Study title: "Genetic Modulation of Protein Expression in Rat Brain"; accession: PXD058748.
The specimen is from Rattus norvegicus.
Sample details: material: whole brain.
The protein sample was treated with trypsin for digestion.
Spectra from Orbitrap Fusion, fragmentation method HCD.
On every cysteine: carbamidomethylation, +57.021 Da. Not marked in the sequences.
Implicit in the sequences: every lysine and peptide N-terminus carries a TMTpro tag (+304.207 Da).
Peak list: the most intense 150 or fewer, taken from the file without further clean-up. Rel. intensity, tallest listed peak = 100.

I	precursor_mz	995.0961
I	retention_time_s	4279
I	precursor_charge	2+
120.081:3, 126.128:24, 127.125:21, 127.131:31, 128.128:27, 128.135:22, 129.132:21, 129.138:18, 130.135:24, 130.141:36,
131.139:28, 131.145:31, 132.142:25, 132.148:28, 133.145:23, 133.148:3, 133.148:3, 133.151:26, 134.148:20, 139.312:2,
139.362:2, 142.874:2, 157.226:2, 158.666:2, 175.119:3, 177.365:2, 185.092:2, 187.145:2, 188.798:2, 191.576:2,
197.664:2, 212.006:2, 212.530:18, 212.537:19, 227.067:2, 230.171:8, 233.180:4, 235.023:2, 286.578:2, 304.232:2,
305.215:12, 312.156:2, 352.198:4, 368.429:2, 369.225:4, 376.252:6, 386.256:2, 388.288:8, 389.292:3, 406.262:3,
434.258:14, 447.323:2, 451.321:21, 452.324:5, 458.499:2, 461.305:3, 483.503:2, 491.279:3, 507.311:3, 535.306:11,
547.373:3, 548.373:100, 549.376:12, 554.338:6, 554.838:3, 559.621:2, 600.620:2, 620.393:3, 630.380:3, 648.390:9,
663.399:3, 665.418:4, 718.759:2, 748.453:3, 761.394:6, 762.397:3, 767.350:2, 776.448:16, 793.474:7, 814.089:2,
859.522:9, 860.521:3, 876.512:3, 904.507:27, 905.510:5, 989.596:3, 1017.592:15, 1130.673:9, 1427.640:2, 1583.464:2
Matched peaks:
451.32 → y1 +K
548.37 → y2 +P
663.40 → y3 +D
859.52 → y5 +PV
434.26 → b1 +E
535.31 → b2 +T
648.39 → b3 +L
776.45 → b4 +Q
904.51 → b5 +Q
1017.59 → b6 +L
1130.67 → b7 +L
630.38 → b3-H2O
406.26 → a1
507.31 → a2
620.39 → a3
748.45 → a4
876.51 → a5
989.60 → a6
312.16 → internal PVD
305.22 → cleaved tag
126.13 → reporter
127.13 → reporter
127.13 → reporter
128.13 → reporter
128.14 → reporter
129.13 → reporter
129.14 → reporter
130.14 → reporter
130.14 → reporter
131.14 → reporter
131.15 → reporter
132.14 → reporter
132.15 → reporter
133.15 → reporter
133.15 → reporter
133.15 → reporter
133.15 → reporter
134.15 → reporter
452.32 → y1 iso1
549.38 → y2 iso1
860.52 → y5 iso1
905.51 → b5 iso1
Proposed peptide: ETLQQLLPVDPK
ID confidence: confident
Modified residues: only the fixed ones
Molecular formula: C78[13C]14H155N17[15N]4O26
Calculated mass: 1988.1803 Da
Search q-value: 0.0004
Observed mass: 1988.178 Da